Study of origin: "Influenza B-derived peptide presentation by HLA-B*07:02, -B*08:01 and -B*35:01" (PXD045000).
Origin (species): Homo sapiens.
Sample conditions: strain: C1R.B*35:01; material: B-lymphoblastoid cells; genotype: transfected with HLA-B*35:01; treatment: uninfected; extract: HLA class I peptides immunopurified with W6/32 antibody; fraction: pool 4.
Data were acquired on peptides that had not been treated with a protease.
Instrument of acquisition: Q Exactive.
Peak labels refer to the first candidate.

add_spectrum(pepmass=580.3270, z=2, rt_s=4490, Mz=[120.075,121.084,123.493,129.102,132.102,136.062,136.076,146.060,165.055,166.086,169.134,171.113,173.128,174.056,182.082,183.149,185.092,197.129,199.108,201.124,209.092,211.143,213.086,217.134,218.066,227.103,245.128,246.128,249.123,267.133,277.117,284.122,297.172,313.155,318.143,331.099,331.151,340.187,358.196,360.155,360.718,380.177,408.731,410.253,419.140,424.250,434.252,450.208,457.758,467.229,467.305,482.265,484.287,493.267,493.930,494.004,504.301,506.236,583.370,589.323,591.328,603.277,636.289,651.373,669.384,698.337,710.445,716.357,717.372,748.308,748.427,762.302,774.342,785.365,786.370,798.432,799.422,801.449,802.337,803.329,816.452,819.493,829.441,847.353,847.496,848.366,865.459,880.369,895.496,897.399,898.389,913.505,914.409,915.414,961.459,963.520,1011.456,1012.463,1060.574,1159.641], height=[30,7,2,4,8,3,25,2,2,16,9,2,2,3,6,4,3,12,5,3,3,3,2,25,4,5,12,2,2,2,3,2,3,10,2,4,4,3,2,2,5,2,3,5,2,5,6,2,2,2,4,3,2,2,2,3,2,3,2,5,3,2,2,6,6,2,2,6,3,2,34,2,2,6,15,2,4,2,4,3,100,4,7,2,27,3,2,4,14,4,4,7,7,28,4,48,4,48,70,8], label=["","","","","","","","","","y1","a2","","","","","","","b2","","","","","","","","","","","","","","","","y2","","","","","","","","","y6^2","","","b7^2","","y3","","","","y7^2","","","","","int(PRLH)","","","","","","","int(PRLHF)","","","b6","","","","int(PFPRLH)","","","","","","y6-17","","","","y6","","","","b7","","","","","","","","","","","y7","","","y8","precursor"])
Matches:
1. VPFPRLHFF [near certain, 99%]
Molecular formula: C60H82N14O10
Theoretical neutral mass: 1158.6338 Da
Matched intensity: 45%
Bonds covered: 6 of 8
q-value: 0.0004
Measured neutral mass: 1158.639 Da
Order taken from the database: P4-L6